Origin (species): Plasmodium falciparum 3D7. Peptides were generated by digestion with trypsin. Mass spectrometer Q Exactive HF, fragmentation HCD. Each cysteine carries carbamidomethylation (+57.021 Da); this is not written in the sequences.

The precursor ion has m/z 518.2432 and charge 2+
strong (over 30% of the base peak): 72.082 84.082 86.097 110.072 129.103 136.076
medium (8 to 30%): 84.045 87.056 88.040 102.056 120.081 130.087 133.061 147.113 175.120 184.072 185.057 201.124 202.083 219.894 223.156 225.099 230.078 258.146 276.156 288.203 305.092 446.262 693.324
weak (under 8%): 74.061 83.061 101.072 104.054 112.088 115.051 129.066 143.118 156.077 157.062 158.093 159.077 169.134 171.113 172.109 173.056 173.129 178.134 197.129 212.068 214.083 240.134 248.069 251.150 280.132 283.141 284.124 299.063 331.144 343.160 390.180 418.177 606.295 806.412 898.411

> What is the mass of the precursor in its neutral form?
1034.472 Da, which is the difference m/z − 1.00728 multiplied by 2.

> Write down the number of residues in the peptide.
Residue count: 9.

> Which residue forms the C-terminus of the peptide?
K (lysine).

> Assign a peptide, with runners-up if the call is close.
{"NDISCGIEK": "99%"}

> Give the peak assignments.
84.05,Imm-E-H2O
84.08,Imm-K-NH3
86.10,Imm-L/I
87.06,a1
88.04,Imm-D
102.06,Imm-E
129.10,y1-H2O
130.09,y1-NH3
147.11,y1
202.08,a2
212.07,b2-H2O
230.08,b2
258.15,y2-H2O
276.16,y2
305.09,int. SCG
331.14,int. CGI
343.16,b3
418.18,int. ISCG
446.26,y4
606.30,y5
693.32,y6
806.41,y7

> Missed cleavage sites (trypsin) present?
No missed cleavages.

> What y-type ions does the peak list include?
y1, y2, y4, y5, y6 and y7.

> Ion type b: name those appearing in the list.
b2 and b3.

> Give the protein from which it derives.
Exosome complex exonuclease RRP44 (PF3D7_1359300, Q8IDB6), residues 39 to 47.